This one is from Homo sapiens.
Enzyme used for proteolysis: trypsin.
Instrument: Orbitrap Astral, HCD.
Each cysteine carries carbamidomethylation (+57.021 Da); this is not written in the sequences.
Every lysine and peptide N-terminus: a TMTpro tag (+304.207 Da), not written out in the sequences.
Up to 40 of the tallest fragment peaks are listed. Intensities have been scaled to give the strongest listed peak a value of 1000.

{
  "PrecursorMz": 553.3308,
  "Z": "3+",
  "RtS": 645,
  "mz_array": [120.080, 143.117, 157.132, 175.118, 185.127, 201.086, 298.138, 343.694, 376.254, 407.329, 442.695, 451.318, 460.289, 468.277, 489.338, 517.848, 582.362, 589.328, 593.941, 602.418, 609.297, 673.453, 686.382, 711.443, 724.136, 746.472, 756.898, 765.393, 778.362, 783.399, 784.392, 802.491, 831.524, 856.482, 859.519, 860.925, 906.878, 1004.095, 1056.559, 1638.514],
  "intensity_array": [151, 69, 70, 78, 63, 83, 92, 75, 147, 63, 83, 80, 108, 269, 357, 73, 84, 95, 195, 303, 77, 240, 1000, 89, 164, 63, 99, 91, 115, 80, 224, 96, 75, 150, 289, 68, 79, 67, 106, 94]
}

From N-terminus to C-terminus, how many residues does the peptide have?
13 residues long.

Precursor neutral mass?
(m/z − 1.00728) × 3 = 1656.971 Da.

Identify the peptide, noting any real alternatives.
{"AIIAEGIPEALTR": "99%"}

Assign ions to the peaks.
[(686.382, "y6"), (489.338, "b2"), (602.418, "b3"), (859.519, "b6"), (673.453, "b4"), (856.482, "y8"), (376.254, "b1"), (460.289, "y4"), (1056.559, "y10"), (802.491, "b5"), (589.328, "y5"), (298.138, "internal PEA"), (201.086, "internal AE"), (175.118, "y1"), (831.524, "a6"), (343.694, "y6(2+)"), (157.132, "internal IA-CO"), (185.127, "internal IA")]

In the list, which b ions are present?
b1, b2, b3, b4, b5 and b6.

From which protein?
ATP-citrate synthase (ACLY, P53396), residues 595 to 607.